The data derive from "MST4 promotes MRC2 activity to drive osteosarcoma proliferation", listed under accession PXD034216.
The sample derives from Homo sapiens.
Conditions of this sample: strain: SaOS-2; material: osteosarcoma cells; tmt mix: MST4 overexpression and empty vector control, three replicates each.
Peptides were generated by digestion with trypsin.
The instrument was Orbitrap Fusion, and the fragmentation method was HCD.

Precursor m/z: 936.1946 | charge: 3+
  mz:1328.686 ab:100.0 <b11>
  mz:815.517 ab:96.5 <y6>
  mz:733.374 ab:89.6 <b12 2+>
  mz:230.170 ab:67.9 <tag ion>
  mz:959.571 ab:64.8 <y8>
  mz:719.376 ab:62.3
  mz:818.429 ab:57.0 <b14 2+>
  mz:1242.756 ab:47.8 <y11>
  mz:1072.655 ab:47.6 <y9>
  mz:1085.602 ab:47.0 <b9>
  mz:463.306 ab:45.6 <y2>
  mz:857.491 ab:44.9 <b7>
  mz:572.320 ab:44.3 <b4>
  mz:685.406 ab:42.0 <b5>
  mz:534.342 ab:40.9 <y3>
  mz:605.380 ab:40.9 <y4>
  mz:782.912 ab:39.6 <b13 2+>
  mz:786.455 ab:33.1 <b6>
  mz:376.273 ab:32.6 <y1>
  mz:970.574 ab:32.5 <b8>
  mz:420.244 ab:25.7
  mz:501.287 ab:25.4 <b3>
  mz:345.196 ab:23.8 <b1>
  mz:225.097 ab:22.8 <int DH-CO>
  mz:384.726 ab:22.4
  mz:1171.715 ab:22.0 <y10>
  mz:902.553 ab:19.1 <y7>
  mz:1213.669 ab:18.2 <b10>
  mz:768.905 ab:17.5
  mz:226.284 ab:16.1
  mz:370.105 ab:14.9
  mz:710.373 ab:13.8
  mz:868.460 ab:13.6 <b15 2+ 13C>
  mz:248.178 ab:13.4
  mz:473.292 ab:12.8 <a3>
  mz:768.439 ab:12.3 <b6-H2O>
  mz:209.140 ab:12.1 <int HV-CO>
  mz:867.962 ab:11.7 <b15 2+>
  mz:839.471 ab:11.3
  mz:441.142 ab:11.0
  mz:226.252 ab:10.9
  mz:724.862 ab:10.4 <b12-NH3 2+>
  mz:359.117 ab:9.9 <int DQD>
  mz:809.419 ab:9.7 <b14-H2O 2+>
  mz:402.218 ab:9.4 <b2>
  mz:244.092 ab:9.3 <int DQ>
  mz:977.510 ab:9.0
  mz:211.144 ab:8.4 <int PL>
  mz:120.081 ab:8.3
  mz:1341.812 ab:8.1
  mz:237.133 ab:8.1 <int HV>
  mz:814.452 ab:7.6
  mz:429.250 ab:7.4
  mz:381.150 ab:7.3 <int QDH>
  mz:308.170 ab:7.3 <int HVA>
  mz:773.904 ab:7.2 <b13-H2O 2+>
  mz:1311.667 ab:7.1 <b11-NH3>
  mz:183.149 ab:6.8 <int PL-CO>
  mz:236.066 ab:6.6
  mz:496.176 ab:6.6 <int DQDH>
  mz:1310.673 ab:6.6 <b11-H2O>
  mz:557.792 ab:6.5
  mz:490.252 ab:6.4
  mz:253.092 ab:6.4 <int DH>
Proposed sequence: (+229.16)-N(+0.98)GVALTALDQDHVAVLGSPLAASK(+229.16)
Est. probability: 99%
Modified residues: a TMT 6/10/11-plex tag on the N-terminus, deamidation on N1 and a TMT 6/10/11-plex tag on K24 | Molecular formula: C118[13C]8H210N30[15N]2O39 | Error: -0.8 ppm | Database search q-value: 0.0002 | Source protein: Nucleolar protein 11 (NOL11, Q9H8H0) | Position in protein: 261-284 | Organism: Homo sapiens | Observed mass: 2805.562 Da